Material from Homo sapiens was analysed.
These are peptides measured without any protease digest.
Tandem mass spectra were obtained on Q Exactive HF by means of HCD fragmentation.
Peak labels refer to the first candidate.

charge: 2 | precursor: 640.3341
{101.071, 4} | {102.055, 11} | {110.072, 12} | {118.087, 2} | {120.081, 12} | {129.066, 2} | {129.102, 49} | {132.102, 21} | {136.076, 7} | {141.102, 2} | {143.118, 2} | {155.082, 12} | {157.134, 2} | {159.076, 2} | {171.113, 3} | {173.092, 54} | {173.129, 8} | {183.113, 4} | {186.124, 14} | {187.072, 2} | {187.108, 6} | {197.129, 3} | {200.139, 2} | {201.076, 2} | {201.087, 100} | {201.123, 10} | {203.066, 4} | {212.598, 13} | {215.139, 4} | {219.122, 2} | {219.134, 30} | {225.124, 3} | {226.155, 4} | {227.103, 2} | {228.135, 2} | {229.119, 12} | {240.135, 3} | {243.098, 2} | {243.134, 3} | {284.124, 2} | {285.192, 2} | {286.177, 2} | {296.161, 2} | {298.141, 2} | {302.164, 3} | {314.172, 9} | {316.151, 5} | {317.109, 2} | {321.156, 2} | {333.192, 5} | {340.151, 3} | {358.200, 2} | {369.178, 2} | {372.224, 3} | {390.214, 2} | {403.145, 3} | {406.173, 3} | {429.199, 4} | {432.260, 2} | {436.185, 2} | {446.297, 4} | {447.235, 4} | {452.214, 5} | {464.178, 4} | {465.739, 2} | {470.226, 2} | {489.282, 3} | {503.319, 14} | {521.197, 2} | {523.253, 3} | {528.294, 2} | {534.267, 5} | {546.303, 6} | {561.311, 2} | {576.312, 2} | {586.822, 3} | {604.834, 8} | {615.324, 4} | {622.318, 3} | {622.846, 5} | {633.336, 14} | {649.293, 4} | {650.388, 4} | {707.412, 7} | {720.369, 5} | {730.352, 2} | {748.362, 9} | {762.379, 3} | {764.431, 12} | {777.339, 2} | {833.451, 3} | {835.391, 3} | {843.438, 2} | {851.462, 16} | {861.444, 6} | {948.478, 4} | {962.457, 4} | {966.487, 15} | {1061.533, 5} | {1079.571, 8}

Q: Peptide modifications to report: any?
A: None.

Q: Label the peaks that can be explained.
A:
132.102 → y1 +L
219.134 → y2 +S
446.297 → y4 +KV
503.319 → y5 +G
650.388 → y6 +F
707.412 → y7 +G
764.431 → y8 +G
851.462 → y9 +S
966.487 → y10 +D
1079.571 → y11 +L
201.087 → b2 +AE
314.172 → b3 +L
429.199 → b4 +D
777.339 → b8
962.457 → b10 +GK
1061.533 → b11 +V
201.123 → y2-H2O
833.451 → y9-H2O
948.478 → y10-H2O
296.161 → b3-H2O
173.092 → a2
286.177 → a3
186.124 → GK internal
187.108 → VS internal
203.066 → DS internal
215.139 → EL-CO internal
225.124 → EL-H2O internal
229.119 → LD internal
243.134 → EL internal
285.192 → GKV internal
298.141 → LDS-H2O internal
316.151 → LDS internal
317.109 → DSGG internal
333.192 → FGK internal
372.224 → GKVS internal
390.214 → GFGK internal
432.260 → FGKV internal
102.055 → immonium E
120.081 → immonium F

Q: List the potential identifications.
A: AELDSGGFGKVSL (prob. 99%)

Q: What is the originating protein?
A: Receptor-interacting serine/threonine-protein kinase 1 (RIPK1, Q13546), residues 21 to 33.

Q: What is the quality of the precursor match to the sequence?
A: The calculated value is m/z 640.3301, and the resulting error is +6.3 ppm.